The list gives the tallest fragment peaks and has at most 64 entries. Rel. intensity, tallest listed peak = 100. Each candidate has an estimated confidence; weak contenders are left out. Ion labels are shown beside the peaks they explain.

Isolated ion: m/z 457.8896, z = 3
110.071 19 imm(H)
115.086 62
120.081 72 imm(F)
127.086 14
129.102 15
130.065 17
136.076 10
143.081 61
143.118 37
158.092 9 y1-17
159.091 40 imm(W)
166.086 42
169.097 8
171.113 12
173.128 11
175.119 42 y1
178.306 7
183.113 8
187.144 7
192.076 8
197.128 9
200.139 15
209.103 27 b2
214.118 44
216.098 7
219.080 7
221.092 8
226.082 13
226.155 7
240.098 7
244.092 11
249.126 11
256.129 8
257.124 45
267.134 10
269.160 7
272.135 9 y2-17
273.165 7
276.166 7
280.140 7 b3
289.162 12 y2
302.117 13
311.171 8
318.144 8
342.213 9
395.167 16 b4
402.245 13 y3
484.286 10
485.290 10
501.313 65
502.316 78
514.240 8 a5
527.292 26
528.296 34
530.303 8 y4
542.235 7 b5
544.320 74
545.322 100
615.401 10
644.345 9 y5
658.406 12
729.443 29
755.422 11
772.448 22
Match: AHADFWNQLNR (secure)
PTMs: none; Chemical formula: C61H86N20O17; Calculated monoisotopic mass: 1370.6480 Da; Backbone bonds with an ion: 9 of 10; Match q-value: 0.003; Protein match: Uncharacterized protein (O3P69_013675, A0AAW0SPC9); Location: 185-195; Protein's organism: Scylla paramamosain; Residues the ladder does not order: A1-H2

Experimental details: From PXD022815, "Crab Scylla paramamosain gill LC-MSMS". The sample is from Scylla paramamosain. The digesting enzyme was trypsin. Instrument: Orbitrap Fusion Lumos (fragmentation by HCD).